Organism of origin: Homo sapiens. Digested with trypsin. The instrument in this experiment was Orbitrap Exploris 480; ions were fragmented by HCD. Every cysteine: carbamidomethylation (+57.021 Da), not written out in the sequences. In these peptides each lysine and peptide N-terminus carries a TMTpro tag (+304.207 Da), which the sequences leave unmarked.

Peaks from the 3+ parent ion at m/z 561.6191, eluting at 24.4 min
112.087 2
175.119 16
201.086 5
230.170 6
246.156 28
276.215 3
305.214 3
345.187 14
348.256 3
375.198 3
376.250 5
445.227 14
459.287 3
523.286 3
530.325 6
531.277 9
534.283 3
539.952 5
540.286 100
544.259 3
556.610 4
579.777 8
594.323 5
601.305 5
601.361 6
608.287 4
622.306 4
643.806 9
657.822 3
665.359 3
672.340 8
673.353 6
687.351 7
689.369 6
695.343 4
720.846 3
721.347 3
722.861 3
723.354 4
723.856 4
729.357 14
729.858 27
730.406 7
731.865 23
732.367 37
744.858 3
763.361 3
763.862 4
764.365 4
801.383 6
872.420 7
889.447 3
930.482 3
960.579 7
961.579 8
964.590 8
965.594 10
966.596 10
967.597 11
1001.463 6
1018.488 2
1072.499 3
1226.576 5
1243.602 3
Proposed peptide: AM(ox)AAEAEASREAR
Probability: 99%
PTMs: oxidation on M2
Calculated monoisotopic mass: 1681.8378 Da
Share of listed intensity explained: 50%
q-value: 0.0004
Source protein: Stomatin (STOM, P27105)
Location: 206-218
Protein's organism: Homo sapiens
Precursor neutral mass: 1681.835 Da
Order not fixed by the main ion series: A6-E7, A8-R10
Peak labels:
y1 175.119
y2 246.156
y3 375.198
y6 689.369
y6(2+) 345.187
y8 889.447
y8(2+) 445.227
y9 1018.488
b1 376.250
b2 523.286
b3 594.323
b4 665.359
y5-NH3 601.305
y6-NH3 672.340
y7-NH3 801.383
y8-NH3 872.420
y9-NH3 1001.463
y10-NH3 1072.499
y12-CH4SO 1243.602
b2-CH4SO 459.287
b3-CH4SO 530.325
b4-CH4SO 601.361
b5-CH4SO 730.406
b7-CH4SO 930.482
a1 348.256
prec-CH4SO(3+) 540.286
imm. R-NH3 112.087
whole tag 305.214